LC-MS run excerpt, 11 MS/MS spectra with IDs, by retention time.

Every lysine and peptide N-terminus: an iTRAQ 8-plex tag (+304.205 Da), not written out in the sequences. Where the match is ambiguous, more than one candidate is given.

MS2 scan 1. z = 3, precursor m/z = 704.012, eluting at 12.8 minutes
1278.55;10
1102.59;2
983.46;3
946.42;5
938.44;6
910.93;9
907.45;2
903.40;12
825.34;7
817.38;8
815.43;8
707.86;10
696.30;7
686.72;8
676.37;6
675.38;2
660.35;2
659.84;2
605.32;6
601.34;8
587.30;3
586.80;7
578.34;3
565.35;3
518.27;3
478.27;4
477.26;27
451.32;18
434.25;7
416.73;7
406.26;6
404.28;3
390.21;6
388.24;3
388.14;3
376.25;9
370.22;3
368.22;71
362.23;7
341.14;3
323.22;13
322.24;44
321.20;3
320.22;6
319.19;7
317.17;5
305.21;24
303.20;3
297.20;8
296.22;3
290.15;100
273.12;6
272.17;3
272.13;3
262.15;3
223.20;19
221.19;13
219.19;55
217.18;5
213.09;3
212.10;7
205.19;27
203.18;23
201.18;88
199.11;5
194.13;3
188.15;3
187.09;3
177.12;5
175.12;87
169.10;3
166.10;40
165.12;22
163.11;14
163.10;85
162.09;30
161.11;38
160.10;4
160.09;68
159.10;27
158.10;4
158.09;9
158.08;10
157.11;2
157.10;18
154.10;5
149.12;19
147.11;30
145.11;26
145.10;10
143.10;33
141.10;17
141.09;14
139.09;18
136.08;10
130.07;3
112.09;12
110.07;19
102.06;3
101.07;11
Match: GDQARPNEIEYQDDR (0.90)
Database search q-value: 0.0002
Protein: DNA (cytosine-5-)-methyltransferase (A0A3Q1F254)
Peak assignments: Imm-Q (101.07) | Imm-E (102.06) | Imm-R-NH3 (112.09) | Imm-Y (136.08) | y1-H2O (157.11) | y1-NH3 (158.09) | y1 (175.12) | y2-H2O (272.13) | y2-NH3 (273.12) | y2 (290.15) | tag ion (305.21) | int PNE (341.14) | b1 (362.23) | y3-NH3 (388.14) | b5^2+ (416.73) | b2 (477.26) | b8^2+ (586.80) | b3 (605.32) | b4 (676.37) | y5 (696.30) | b10^2+ (707.86) | b5-NH3 (815.43) | y13^2+ (817.38) | y6 (825.34) | b13^2+ (910.93) | y7 (938.44) | y10 (1278.55)

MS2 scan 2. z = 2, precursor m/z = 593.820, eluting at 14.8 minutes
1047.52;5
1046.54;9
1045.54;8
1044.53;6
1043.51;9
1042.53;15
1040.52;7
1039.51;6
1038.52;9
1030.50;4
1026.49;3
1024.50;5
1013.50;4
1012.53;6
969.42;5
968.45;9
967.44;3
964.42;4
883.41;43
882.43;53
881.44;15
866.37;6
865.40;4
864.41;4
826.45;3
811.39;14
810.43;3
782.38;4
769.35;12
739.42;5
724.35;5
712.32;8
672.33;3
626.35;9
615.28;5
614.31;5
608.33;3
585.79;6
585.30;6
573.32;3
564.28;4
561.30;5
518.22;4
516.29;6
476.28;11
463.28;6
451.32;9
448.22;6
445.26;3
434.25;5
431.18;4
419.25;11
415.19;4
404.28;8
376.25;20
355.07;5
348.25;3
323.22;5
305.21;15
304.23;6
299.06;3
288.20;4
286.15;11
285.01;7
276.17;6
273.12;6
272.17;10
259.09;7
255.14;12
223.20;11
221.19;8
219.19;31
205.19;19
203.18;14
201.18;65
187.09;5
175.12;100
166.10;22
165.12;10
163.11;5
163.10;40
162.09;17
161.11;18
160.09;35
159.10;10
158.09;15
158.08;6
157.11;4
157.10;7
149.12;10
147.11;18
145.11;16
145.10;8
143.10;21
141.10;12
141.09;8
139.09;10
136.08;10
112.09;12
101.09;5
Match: ASYISADR (0.99)
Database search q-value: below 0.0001
Protein: Triokinase/FMN cyclase (A0A3Q1GJM6)
Peak assignments: Imm-R-NH3 (112.09) | Imm-Y (136.08) | y1-H2O (157.11) | y1-NH3 (158.09) | y1 (175.12) | y2-NH3 (273.12) | a1 (348.25) | b1 (376.25) | y4-NH3 (431.18) | b2-H2O (445.26) | y4 (448.22) | b2 (463.28) | y5 (561.30) | precursor-NH3^2+ (585.30) | b3-H2O (608.33) | b3 (626.35) | y6 (724.35) | b4 (739.42) | y7 (811.39) | b5 (826.45) | b7 (1012.53)

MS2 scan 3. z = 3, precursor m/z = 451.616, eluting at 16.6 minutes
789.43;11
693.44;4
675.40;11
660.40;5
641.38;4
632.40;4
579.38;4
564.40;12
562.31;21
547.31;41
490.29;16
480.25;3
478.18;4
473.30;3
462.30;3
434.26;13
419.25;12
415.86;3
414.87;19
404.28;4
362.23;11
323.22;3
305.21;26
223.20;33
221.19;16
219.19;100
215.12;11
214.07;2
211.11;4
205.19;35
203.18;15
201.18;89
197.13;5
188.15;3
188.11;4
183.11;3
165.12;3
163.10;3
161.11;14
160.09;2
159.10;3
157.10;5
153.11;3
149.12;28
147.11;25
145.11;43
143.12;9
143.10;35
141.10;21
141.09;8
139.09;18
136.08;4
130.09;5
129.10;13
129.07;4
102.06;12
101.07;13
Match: GQGIEIK (0.90)
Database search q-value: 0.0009
Peak assignments: Imm-Q (101.07) | Imm-E (102.06) | tag ion (305.21) | b1 (362.23) | a2 (462.30) | b2 (490.29) | b3 (547.31) | y2 (564.40) | a4 (632.40) | b4 (660.40) | y3 (693.44) | b5 (789.43)

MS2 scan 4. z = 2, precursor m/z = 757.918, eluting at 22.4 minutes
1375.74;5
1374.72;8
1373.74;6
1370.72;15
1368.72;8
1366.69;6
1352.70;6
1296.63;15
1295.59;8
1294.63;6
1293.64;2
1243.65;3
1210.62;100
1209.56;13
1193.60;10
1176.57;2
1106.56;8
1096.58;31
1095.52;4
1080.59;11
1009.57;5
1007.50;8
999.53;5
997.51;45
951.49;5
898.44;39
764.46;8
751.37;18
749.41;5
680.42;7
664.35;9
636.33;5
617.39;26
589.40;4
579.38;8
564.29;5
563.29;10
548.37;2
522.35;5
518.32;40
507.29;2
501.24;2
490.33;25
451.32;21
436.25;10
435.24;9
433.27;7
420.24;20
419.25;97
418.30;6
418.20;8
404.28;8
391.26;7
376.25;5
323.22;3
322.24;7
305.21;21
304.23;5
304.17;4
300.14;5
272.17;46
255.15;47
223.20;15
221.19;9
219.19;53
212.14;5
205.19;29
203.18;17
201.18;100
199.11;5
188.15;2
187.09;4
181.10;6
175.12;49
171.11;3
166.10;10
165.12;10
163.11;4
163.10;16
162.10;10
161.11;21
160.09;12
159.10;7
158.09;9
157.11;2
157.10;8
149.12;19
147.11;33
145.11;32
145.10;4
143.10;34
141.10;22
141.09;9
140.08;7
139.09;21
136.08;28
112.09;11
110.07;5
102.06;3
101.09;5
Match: NVVFSTGAYPR (0.99)
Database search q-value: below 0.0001
Peak assignments: Imm-R-NH3 (112.09) | Imm-Y (136.08) | y1-H2O (157.11) | y1-NH3 (158.09) | y1 (175.12) | y2-NH3 (255.15) | y2 (272.17) | tag ion (305.21) | a1 (391.26) | b1 (419.25) | y3 (435.24) | a2 (490.33) | b2 (518.32) | y5 (563.29) | a3 (589.40) | b3 (617.39) | y6 (664.35) | precursor-NH3^2+ (749.41) | y7 (751.37) | b4 (764.46) | y8 (898.44) | y9 (997.51) | b7 (1009.57) | b8 (1080.59) | y10 (1096.58) | b9 (1243.65)

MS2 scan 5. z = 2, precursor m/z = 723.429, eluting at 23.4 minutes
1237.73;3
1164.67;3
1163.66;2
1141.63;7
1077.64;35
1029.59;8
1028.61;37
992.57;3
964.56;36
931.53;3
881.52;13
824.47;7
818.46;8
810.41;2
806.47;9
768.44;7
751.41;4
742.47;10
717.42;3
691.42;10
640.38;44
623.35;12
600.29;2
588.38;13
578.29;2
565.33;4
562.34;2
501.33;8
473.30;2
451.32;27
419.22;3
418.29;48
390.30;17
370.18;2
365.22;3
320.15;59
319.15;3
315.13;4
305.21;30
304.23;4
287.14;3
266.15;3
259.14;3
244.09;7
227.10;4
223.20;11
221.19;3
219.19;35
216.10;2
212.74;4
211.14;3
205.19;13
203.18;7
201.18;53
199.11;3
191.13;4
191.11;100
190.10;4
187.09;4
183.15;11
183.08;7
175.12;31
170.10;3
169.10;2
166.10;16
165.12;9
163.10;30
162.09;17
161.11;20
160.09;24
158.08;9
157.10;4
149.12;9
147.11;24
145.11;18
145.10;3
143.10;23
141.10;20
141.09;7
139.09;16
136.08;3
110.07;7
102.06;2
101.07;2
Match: IM(ox)LQPPAVTR (0.98)
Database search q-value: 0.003
Protein: Transporter (A0A3Q1GGB9)
Peak assignments: Imm-Q (101.07) | y1 (175.12) | y2-NH3 (259.14) | tag ion (305.21) | a1 (390.30) | b1 (418.29) | b2-CH4SO (501.33) | b2 (565.33) | y6-NH3 (623.35) | y6 (640.38) | precursor-CH4SO^2+ (691.42) | b4-CH4SO (742.47) | y7-NH3 (751.41) | y7 (768.44) | b4 (806.47) | y8 (881.52) | y9-CH4SO (964.56)

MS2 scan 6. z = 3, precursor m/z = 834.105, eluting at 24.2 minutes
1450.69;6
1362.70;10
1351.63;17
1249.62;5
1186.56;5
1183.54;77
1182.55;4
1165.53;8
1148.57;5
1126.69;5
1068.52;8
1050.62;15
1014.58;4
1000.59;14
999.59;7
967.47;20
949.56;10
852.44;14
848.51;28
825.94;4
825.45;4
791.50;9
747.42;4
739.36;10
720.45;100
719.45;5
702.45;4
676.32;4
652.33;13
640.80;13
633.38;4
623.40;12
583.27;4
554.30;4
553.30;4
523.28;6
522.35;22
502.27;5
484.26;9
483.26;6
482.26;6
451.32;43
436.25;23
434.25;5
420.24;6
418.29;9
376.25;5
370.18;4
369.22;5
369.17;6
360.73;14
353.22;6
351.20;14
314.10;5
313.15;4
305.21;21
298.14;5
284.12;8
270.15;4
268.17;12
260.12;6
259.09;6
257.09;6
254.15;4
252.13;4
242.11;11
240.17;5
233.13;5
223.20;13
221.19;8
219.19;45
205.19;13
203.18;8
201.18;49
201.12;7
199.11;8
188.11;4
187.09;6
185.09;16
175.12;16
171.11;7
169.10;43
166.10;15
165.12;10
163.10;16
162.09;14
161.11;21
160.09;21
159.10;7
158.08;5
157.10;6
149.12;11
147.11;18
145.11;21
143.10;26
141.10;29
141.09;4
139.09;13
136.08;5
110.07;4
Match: MSESLDTDPAVTTGAPTAK (0.99)
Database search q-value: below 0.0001
Protein: Ras-related protein Rab-3 (A0A3Q1EGY3)
Peak assignments: int TTG-H2O (242.11) | int APT-H2O (252.13) | int TTG (260.12) | int PAV (268.17) | int APT (270.15) | int DPA (284.12) | tag ion (305.21) | y4^2+ (360.73) | b1 (436.25) | y1 (451.32) | y2 (522.35) | b2 (523.28) | y3 (623.40) | b3 (652.33) | y4-H2O (702.45) | y4 (720.45) | b4 (739.36) | y5 (791.50) | y6 (848.51) | b5 (852.44) | y7 (949.56) | b6 (967.47) | y8 (1050.62) | b7 (1068.52) | b8-H2O (1165.53) | b8 (1183.54) | b10 (1351.63) | b11 (1450.69)

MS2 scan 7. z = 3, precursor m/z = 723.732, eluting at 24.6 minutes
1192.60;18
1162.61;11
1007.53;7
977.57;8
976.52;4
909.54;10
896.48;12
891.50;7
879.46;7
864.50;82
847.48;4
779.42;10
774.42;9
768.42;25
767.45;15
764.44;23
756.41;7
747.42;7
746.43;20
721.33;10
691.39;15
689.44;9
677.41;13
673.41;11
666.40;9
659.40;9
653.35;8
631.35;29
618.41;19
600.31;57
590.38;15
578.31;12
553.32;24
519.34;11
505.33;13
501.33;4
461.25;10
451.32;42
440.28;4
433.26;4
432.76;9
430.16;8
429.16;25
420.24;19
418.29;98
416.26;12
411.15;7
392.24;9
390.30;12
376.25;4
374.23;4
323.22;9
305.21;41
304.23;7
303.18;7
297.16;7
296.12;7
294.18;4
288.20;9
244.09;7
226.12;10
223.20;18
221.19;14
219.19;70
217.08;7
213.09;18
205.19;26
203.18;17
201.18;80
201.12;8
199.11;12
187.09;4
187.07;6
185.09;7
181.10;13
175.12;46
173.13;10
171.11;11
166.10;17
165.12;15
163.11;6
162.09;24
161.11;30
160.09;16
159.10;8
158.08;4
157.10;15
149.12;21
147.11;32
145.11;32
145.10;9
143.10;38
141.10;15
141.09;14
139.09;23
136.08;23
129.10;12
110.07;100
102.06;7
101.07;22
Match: ITASSPDTDLPTIHQLR (0.99)
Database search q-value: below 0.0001
Peak assignments: Imm-Q (101.07) | Imm-H (110.07) | y1 (175.12) | y2 (288.20) | a1 (390.30) | y3 (416.26) | b1 (418.29) | int PDTD (429.16) | y7^2+ (432.76) | b2-H2O (501.33) | b2 (519.34) | y4 (553.32) | b3 (590.38) | b4-H2O (659.40) | y5 (666.40) | b4 (677.41) | b5-H2O (746.43) | b5 (764.44) | y6 (767.45) | y7-NH3 (847.48) | y7 (864.50) | b7 (976.52) | b9 (1192.60)

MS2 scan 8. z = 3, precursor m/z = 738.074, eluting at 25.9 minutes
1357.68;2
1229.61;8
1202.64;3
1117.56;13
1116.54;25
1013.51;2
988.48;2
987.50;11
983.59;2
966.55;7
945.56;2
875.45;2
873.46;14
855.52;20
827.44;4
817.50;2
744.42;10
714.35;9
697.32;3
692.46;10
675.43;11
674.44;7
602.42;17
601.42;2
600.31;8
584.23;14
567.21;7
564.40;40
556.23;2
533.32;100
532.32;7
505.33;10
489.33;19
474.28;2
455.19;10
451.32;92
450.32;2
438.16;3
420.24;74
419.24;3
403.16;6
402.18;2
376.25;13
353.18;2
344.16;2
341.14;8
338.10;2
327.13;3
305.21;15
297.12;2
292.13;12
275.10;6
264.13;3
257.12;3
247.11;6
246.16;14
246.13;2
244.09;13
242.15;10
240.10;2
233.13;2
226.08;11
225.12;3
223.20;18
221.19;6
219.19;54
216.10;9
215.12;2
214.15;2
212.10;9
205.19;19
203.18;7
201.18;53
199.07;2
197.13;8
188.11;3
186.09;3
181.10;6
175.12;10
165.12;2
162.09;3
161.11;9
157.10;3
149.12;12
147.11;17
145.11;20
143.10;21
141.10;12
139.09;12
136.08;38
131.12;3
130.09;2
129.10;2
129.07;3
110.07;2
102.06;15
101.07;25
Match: DIPNENELQYQIK (0.99)
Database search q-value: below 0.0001
Peak assignments: Imm-Q (101.07) | Imm-E (102.06) | Imm-Y (136.08) | int PN (212.10) | int LQ-CO (214.15) | int NE-CO (216.10) | int NE-H2O (226.08) | int LQ (242.15) | int NE (244.09) | int QY-CO (264.13) | int QY (292.13) | tag ion (305.21) | int PNE (341.14) | b1 (420.24) | y1 (451.32) | int PNEN (455.19) | a2 (505.33) | b2 (533.32) | y2 (564.40) | int PNENE (584.23) | y3-NH3 (675.43) | y3 (692.46) | b4 (744.42) | y4 (855.52) | b5 (873.46) | y5-NH3 (966.55) | y5 (983.59) | b6 (987.50) | b7 (1116.54) | b8 (1229.61) | b9 (1357.68)

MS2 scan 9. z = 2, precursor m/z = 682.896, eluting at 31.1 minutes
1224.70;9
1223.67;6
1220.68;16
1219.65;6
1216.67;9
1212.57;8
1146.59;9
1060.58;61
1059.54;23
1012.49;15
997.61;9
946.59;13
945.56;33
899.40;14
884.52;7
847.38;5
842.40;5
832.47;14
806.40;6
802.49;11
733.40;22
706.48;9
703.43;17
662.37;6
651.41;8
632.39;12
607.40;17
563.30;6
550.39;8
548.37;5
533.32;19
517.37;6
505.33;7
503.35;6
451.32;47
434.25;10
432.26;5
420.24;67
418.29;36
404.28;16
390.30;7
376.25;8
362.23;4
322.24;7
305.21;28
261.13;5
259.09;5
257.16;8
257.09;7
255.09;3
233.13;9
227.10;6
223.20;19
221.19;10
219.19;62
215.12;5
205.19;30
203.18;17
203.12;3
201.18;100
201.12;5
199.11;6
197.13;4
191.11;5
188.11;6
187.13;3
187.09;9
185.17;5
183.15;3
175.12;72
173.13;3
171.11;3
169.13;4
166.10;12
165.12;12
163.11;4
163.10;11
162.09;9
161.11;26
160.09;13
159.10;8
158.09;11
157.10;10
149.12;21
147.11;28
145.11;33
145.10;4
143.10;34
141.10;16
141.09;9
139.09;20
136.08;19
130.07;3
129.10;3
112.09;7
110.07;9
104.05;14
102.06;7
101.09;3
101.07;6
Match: DLVAVMSAVR (0.99)
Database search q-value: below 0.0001
Protein: Leukotriene A(4) hydrolase (A0A3Q1FZF3)
Peak assignments: Imm-M (104.05) | Imm-R-NH3 (112.09) | y1-NH3 (158.09) | y1 (175.12) | y2-NH3 (257.16) | b1 (420.24) | y4 (432.26) | a2 (505.33) | b2 (533.32) | y5 (563.30) | b3 (632.39) | y6 (662.37) | b4 (703.43) | y7 (733.40) | b5 (802.49) | y8 (832.47) | y9 (945.56)

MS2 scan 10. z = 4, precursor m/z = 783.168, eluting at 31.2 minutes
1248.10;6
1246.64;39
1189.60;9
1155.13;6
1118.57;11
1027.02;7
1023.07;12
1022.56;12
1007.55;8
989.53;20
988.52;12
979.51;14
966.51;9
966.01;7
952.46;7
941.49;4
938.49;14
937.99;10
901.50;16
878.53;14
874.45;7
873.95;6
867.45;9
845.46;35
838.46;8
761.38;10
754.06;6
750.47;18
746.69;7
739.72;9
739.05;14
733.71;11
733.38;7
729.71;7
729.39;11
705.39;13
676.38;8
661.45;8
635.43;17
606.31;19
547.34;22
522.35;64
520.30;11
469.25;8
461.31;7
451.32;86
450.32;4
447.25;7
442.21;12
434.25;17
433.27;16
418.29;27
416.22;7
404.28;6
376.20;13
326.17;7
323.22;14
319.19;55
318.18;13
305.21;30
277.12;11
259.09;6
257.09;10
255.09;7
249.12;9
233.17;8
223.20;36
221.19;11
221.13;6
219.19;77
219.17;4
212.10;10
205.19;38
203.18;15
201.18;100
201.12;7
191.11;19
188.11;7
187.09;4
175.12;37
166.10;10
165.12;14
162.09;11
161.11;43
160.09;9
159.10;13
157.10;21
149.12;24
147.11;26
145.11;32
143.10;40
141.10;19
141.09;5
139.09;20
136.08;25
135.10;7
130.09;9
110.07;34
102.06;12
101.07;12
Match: EIETLNDRLTAEGQTFEGADLAK (0.99)
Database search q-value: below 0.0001
Protein: WD repeat-containing protein 37 (A0A3Q1G453)
Peak assignments: Imm-Q (101.07) | Imm-E (102.06) | tag ion (305.21) | b1 (434.25) | y1 (451.32) | y2 (522.35) | b2 (547.34) | y3 (635.43) | b3 (676.38) | y4 (750.47) | b12^2+ (845.46) | b13^2+ (873.95) | b13^2+ iso1 (874.45) | y6 (878.53) | b14^2+ (937.99) | b14^2+ iso1 (938.49) | b15-H2O^2+ (979.51) | b15^2+ (988.52) | y7 (1007.55) | b20^2+ (1248.10)

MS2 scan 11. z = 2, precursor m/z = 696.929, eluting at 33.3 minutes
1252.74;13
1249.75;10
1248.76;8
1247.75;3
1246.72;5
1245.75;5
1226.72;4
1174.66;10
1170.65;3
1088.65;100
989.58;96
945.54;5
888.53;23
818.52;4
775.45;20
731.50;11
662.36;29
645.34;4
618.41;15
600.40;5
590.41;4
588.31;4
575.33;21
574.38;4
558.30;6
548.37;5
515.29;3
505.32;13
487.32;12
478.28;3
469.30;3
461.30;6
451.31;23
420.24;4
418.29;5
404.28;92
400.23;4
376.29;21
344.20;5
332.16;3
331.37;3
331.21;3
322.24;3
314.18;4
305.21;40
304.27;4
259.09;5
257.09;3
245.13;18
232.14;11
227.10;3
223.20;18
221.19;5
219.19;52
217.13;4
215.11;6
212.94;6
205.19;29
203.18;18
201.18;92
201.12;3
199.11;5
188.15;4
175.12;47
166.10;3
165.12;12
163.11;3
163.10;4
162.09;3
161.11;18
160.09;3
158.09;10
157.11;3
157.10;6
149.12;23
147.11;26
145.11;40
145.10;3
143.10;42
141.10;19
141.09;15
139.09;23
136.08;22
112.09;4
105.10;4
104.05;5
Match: VTLISPFVGR (0.99)
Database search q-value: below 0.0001
Protein: Transaldolase (A0A3Q1EC85)
Peak assignments: Imm-R-NH3 (112.09) | y1-H2O (157.11) | y1-NH3 (158.09) | y1 (175.12) | y2-NH3 (215.11) | y2 (232.14) | tag ion (305.21) | y3-NH3 (314.18) | y3 (331.21) | int SPF (332.16) | int PFV (344.20) | a1 (376.29) | b1 (404.28) | y4 (478.28) | b2-H2O (487.32) | b2 (505.32) | y5-NH3 (558.30) | y5 (575.33) | a3 (590.41) | b3-H2O (600.40) | b3 (618.41) | y6-NH3 (645.34) | y6 (662.36) | b4 (731.50) | y7 (775.45) | b5 (818.52) | y8 (888.53) | y9 (989.58)

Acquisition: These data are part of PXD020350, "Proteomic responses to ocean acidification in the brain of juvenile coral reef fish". Organism(s): Acanthochromis polyacanthus. The sample: material: whole brain; time: juvenile, 5 weeks old; extract: protein, tryptic peptides, SCX fractionated; mixed channels: control and elevated CO2 (short-term, long-term, inter-generational) for sensitive and tolerant parental phenotypes. The sample was digested using trypsin. Instrument | Q Exactive HF.